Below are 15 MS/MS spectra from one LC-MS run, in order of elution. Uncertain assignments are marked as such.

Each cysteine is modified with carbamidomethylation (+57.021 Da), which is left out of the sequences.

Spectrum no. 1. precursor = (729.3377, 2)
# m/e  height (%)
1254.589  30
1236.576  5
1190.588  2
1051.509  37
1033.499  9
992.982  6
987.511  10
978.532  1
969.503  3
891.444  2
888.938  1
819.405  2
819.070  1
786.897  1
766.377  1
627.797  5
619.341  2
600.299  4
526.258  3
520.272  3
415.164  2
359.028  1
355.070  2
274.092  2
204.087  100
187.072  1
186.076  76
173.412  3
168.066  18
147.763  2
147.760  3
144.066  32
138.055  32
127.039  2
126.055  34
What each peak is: y5 at 520.27, y6 +V at 619.34, y7 +M(+15.99) at 766.38, b2 +EG at 187.07, b4-H2O at 415.16, HexNAc fragment oxonium at 138.06, HexNAc fragment oxonium at 144.07, HexNAc-2H2O oxonium at 168.07, HexNAc-H2O oxonium at 186.08, HexNAc oxonium at 204.09, Y0^2 at 526.26, Y1^2 at 627.80, Y0 at 1051.51, Y1 at 1254.59
Top hit: EGVM(+15.99)VQTSGK + O-linked sugar of composition HexNAc2 (+406.159 Da) (site open)
ID confidence: fairly confident, 90%

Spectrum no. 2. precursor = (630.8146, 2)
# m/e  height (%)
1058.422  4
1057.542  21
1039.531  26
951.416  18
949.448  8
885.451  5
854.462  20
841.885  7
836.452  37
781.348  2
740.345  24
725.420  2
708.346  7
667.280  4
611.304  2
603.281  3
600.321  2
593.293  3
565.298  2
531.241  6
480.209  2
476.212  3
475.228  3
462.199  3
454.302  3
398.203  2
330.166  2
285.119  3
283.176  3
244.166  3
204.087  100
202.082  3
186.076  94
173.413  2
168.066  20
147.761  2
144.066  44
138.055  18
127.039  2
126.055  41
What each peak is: y2 +PK at 244.17, y4 +PL at 454.30, y7 +PSS at 725.42, b6 at 611.30, b5-H2O at 480.21, b6-H2O at 593.29, HexNAc fragment oxonium at 138.06, HexNAc fragment oxonium at 144.07, HexNAc-2H2O oxonium at 168.07, HexNAc-H2O oxonium at 186.08, HexNAc oxonium at 204.09, Y0 at 854.46, Y1 at 1057.54
Top hit: EPSSPLPK with O-linked sugar of composition HexNAc2 (+406.159 Da) (unlocalised)
ID confidence: fairly confident, 90%

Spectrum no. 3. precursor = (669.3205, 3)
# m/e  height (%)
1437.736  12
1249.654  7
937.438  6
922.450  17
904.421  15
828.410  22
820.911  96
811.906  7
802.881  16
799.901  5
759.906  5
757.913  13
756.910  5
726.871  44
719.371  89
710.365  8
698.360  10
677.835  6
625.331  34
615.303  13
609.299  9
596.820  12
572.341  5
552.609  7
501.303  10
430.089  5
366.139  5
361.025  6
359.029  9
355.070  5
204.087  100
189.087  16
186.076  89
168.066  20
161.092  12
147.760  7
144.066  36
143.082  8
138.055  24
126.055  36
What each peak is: -
Top hit: unidentified

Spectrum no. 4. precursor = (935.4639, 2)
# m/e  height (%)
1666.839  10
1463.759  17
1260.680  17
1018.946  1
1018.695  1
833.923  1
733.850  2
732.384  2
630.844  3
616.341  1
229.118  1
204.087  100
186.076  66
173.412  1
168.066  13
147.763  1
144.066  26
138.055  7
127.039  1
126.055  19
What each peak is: -
Top hit: unassigned

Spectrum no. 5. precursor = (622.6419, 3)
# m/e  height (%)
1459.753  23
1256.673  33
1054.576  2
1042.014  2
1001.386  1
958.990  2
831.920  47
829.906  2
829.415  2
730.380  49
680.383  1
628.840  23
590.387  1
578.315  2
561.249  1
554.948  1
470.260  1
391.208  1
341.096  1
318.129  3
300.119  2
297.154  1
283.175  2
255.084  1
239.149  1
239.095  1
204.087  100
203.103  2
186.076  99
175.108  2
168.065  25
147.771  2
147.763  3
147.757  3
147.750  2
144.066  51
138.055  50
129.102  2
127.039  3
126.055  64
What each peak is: y5 at 590.39, y9 at 1054.58, y10^2 +T at 578.32, b2 +TT at 203.10, b3 +D at 318.13, y1-H2O at 129.10, b3-H2O at 300.12, a2 at 175.11, HexNAc fragment oxonium at 138.06, HexNAc fragment oxonium at 144.07, HexNAc-2H2O oxonium at 168.07, HexNAc-H2O oxonium at 186.08, HexNAc oxonium at 204.09, Y0^2 at 628.84, Y1^2 at 730.38, Y0 at 1256.67, Y1 at 1459.75
Top hit: TTDYSVLTTKK with O-linked sugar of composition HexNAc3 (+609.238 Da); the site is not settled
ID confidence: fairly confident, 90%

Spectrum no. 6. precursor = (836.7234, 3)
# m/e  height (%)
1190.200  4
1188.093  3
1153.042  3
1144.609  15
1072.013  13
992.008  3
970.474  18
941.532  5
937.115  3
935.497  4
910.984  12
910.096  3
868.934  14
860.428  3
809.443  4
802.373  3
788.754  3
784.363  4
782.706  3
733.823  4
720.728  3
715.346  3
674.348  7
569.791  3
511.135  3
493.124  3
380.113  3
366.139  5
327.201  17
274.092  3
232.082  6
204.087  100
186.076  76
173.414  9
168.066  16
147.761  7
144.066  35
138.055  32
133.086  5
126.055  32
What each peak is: -
Top hit: unidentified

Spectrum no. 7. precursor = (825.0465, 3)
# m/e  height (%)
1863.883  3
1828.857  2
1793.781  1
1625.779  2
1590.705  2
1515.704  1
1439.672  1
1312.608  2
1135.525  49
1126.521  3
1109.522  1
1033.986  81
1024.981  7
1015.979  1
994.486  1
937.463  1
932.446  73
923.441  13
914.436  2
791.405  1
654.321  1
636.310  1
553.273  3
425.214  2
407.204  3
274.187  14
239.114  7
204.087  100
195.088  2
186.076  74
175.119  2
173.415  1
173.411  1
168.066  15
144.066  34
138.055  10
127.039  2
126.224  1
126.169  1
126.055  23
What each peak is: y1 +R at 175.12, y2 +V at 274.19, y7 at 791.41, y11 at 1109.52, y14 +QTT at 1439.67, y16 +SV at 1625.78, b2 +HT at 239.11, b4 +SV at 425.21, b5 +Q at 553.27, b6 +T at 654.32, b16 at 1590.71, b4-H2O at 407.20, b6-H2O at 636.31, HexNAc fragment oxonium at 138.06, HexNAc fragment oxonium at 144.07, HexNAc-2H2O oxonium at 168.07, HexNAc-H2O oxonium at 186.08, HexNAc oxonium at 204.09, Y0^2 at 932.45, Y1^2 at 1033.99, Y0 at 1863.88
Top hit: HTSVQTTSSGSGPFTDVR + O-linked sugar of composition HexNAc3 (+609.238 Da) (site open)
ID confidence: fairly confident, 90%

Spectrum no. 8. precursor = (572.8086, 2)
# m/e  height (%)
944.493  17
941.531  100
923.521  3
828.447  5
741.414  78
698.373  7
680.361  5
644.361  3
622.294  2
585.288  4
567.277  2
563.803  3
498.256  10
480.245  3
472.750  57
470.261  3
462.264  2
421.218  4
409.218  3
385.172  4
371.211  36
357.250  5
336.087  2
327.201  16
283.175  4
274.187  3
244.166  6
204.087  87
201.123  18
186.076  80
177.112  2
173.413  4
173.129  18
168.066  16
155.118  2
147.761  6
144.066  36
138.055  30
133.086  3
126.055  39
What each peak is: y2 +PK at 244.17, y3 +L at 357.25, y6 +ASE at 644.36, y7 +P at 741.41, y7^2 at 371.21, y8 +S at 828.45, b2 +LS at 201.12, b6 at 585.29, b7 +L at 698.37, b6-H2O at 567.28, b7-H2O at 680.36, a2 at 173.13, HexNAc fragment oxonium at 138.06, HexNAc fragment oxonium at 144.07, HexNAc-2H2O oxonium at 168.07, HexNAc-H2O oxonium at 186.08, HexNAc oxonium at 204.09, Y0 at 941.53, int PASE at 385.17, int PASEL at 498.26
Top hit: LSPASELPK and O-linked sugar of composition HexNAc1 (+203.079 Da), position not fixed by the fragments
ID confidence: fairly confident, 90%

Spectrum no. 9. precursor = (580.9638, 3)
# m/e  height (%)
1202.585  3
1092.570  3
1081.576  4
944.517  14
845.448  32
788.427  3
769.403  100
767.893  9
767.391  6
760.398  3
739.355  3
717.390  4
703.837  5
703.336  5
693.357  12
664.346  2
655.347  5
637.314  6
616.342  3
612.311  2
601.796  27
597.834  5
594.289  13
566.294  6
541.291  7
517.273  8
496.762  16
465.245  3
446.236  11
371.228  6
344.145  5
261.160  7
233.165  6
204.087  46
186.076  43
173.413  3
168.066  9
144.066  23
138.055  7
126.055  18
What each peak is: y4 at 446.24, y5 +A at 517.27, y6 +V at 616.34, y7 +T at 717.39, y8 +A at 788.43, y9 +G at 845.45, y10 +V at 944.52, y11 +H at 1081.58, y11^2 at 541.29, y12^2 +L at 597.83, y13^2 +D at 655.35, b3 +VED at 344.15, b5 +LH at 594.29, b6 +V at 693.36, b11 at 1092.57, a5 at 566.29, HexNAc fragment oxonium at 138.06, HexNAc fragment oxonium at 144.07, HexNAc-2H2O oxonium at 168.07, HexNAc-H2O oxonium at 186.08, HexNAc oxonium at 204.09, Y0^2 at 769.40, int DLHV at 465.25
Top hit: VEDLHVGATVAPSSR, carrying O-linked sugar of composition HexNAc1 (+203.079 Da) at an undetermined site
ID confidence: fairly confident, 90%

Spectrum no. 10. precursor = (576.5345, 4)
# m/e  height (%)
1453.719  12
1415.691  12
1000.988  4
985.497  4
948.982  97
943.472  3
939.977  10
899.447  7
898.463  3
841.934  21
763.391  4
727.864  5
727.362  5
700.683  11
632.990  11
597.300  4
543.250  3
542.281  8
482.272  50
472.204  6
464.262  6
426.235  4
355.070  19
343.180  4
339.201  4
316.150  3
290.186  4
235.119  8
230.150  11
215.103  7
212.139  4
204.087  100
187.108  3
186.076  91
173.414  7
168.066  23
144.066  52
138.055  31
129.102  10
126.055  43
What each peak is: y4 at 482.27, y5 +D at 597.30, y8 +STL at 898.46, y9 +S at 985.50, y13 at 1453.72, y13^2 at 727.36, y15^2 +TK at 841.93, y16^2 +D at 899.45, b2 +VD at 215.10, b3 +T at 316.15, b13 at 1415.69, y1-H2O at 129.10, y2-H2O at 230.15, y4-H2O at 464.26, b4-H2O at 426.24, a2 at 187.11, HexNAc fragment oxonium at 138.06, HexNAc fragment oxonium at 144.07, HexNAc-2H2O oxonium at 168.07, HexNAc-H2O oxonium at 186.08, HexNAc oxonium at 204.09, Y0^3 at 632.99, Y1^3 at 700.68, Y0^2 at 948.98, int PH at 235.12, y13^2 M+1 at 727.86
Top hit: VDTKPLEESSTLDPHTK and O-linked sugar of composition HexNAc2 (+406.159 Da), position not fixed by the fragments
ID confidence: fairly confident, 90%

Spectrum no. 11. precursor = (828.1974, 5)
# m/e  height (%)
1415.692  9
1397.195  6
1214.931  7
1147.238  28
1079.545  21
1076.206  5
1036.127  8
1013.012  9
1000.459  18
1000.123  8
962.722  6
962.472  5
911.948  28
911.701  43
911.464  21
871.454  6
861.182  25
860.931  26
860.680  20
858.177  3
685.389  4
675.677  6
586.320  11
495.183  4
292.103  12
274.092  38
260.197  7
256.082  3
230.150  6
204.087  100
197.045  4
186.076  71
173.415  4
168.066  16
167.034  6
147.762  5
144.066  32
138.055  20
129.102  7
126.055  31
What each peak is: -
Top hit: unknown

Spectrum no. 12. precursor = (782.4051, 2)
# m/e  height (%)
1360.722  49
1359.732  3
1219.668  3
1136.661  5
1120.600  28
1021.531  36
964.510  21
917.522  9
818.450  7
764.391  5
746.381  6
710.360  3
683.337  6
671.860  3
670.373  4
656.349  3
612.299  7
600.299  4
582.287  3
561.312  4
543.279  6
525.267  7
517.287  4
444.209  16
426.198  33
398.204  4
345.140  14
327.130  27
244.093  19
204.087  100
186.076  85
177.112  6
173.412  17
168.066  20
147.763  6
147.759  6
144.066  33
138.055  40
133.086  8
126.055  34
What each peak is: y8 at 818.45, y9 +V at 917.52, b2 +DQ at 244.09, b3 +T at 345.14, b4 +V at 444.21, b5 +V at 543.28, b6 +G at 600.30, b3-H2O at 327.13, b4-H2O at 426.20, b5-H2O at 525.27, b6-H2O at 582.29, HexNAc fragment oxonium at 138.06, HexNAc fragment oxonium at 144.07, HexNAc-2H2O oxonium at 168.07, HexNAc-H2O oxonium at 186.08, HexNAc oxonium at 204.09, Y0 at 1360.72
Top hit: DQT(+203.08)VVGPALAAYR
ID confidence: fairly confident, 90%
Formula: C68H110N18O24 | Explained intensity: 68% | Stretches of unproven order: D1-Q2, P7-R13

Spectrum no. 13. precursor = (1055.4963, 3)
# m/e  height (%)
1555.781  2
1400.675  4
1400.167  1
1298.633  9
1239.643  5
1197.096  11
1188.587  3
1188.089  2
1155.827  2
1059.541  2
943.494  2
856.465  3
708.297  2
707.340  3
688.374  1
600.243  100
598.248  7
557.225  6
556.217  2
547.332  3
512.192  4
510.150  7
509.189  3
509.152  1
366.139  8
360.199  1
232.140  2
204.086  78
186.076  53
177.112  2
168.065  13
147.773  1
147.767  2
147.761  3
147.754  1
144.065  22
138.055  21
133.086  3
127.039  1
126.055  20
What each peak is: -
Top hit: unassigned

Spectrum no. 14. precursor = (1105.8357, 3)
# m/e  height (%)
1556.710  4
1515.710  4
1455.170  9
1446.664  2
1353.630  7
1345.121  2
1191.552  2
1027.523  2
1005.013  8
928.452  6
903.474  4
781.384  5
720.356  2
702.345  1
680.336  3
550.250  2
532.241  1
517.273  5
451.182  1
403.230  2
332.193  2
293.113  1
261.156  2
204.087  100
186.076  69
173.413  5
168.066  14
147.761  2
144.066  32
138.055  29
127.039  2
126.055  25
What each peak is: y2 +NK at 261.16, y3 +A at 332.19, y4 +A at 403.23, y5 +N at 517.27, y6 +Y at 680.34, y7 +T at 781.38, y8 +F at 928.45, y9 +V at 1027.52, y14 at 1515.71, b4 at 451.18, b5 +V at 550.25, b7 +GL at 720.36, b11 at 1191.55, b5-H2O at 532.24, b7-H2O at 702.35, HexNAc fragment oxonium at 138.06, HexNAc fragment oxonium at 144.07, HexNAc-2H2O oxonium at 168.07, HexNAc-H2O oxonium at 186.08, HexNAc oxonium at 204.09, Y1^2 at 1455.17, int YE at 293.11
Top hit: GTYEVGLEDNIGSNTEVFTYNAANK plus O-linked sugar of composition HexNAc3 (+609.238 Da), site not determined
ID confidence: fairly confident, 90%

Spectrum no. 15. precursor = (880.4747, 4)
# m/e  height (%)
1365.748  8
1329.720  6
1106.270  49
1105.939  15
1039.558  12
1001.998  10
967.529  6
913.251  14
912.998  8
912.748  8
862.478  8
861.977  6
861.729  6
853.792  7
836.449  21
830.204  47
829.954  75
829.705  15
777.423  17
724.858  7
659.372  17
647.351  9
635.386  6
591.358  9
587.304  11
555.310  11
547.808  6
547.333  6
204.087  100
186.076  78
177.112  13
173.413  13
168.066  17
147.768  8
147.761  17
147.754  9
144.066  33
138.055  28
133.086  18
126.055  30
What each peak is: -
Top hit: none found

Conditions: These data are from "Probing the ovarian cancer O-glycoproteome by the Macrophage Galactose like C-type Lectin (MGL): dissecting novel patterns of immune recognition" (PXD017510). The sample is from Homo sapiens. The study probes the ovarian cancer O-glycoproteome for Tn-carrying glycopeptides that bind the dendritic cell lectin MGL, using lectin weak affinity chromatography with MGL or VVA on glycoengineered ovarian cancer cells (COSMC knockout SimpleCells) and tumor tissues. These runs are VVA-enriched glycopeptides from total cell lysate or secretome of two ovarian cancer cell lines. Digestion: trypsin. MS2 spectra: HCD, acquired on Orbitrap Fusion.